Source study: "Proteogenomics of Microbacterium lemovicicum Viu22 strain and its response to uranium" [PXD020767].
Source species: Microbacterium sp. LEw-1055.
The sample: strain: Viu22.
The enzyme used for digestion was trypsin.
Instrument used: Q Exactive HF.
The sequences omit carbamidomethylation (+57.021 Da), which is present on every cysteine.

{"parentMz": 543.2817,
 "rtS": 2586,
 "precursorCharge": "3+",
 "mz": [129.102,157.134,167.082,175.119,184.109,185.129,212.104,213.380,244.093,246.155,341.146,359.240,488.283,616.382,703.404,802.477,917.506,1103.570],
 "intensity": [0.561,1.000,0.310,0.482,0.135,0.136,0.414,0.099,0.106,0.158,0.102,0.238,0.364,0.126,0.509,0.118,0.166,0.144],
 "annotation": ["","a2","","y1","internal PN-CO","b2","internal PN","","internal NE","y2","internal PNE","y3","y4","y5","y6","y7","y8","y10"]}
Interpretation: ALPNEDADVSKEIAR 0.99
Mods: none
Chemical formula: C68H114N20O26
Monoisotopic mass: 1626.8213 Da
Precursor mass error: +1.2 ppm
Share of listed intensity explained: 81%
Bonds covered: 10 of 14